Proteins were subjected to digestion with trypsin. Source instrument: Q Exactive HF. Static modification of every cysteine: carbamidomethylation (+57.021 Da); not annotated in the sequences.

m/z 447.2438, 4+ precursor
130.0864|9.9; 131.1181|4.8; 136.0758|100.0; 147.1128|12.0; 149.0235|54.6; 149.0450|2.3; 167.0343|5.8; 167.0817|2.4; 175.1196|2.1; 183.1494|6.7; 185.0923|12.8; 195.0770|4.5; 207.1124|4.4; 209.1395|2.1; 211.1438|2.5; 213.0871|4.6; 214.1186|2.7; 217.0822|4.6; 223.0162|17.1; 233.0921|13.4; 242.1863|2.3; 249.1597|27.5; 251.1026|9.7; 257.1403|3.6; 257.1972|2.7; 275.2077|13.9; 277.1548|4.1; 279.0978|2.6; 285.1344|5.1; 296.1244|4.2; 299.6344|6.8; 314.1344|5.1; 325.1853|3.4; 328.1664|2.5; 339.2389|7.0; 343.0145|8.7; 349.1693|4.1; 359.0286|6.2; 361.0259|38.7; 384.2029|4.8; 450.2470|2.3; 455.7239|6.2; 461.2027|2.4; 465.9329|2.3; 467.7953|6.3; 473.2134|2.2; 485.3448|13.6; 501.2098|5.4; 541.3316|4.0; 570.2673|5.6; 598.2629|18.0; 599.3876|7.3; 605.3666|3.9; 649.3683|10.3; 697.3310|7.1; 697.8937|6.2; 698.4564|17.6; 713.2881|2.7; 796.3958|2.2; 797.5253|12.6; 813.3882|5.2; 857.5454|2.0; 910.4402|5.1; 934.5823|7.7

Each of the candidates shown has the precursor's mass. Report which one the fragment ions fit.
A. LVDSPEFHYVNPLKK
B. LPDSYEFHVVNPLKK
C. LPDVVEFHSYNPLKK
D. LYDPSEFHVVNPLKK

Option D: LYDPSEFHVVNPLKK. Ion matches (b and y): 5 for A, 10 for B, 5 for C and 12 for D.

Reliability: 99%
Identified fragments:
130.09	y1-NH3
136.08	imm(Y)
147.11	y1
167.08	internal PS-H2O
183.15	internal PL-CO
185.09	internal PS
211.14	internal PL
213.09	internal DP
214.12	internal VN
217.08	internal SE
242.19	internal LK
249.16	a2
251.10	internal YD-CO
257.14	internal FH-CO
257.20	y2-H2O
275.21	y2
277.15	b2
279.10	internal YD
285.13	internal FH
296.12	internal PSE-H2O
314.13	internal PSE
325.19	internal NPL
339.24	internal PLK
384.20	internal FHV
450.25	internal HVVN
461.20	internal PSEF
467.80	y8 2+
485.34	y4
501.21	internal SEFH
541.33	y9 2+
598.26	internal PSEFH
599.39	y5
649.37	y11 2+
697.33	internal PSEFHV
697.89	y12 2+
698.46	y6
797.53	y7
934.58	y8